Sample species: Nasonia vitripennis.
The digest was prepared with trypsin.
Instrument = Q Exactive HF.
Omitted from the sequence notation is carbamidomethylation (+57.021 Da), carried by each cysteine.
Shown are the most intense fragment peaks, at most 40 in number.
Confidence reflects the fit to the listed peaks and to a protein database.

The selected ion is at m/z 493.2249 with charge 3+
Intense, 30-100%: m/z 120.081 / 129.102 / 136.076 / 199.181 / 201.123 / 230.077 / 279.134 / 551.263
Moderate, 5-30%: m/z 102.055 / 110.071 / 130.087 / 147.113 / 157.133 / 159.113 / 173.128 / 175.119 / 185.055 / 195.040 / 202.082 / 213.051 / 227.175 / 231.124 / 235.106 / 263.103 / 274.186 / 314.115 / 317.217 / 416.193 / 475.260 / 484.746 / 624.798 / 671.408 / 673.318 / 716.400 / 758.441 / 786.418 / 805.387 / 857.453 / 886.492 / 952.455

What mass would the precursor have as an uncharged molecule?
1476.653 Da. Working: subtract the proton mass 1.00728 from the m/z, then multiply by 3.

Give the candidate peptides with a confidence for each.
1. DNFDEALEKHPY | 99%

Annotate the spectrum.
102.055 Imm-E; 110.071 Imm-H; 120.081 Imm-F; 136.076 Imm-Y; 202.082 a2; 213.051 b2-NH3; 230.077 b2; 235.106 int(FD-CO); 263.103 int(FD); 279.134 y2; 416.193 y3; 484.746 y8-H2O^2+; 551.263 y9^2+; 624.798 y10^2+; 786.418 y6; 857.453 y7

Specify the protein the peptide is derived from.
Protein disulfide-isomerase (100121753, A0A7M7G6G1), residues 34 to 45.

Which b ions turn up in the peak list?
b2.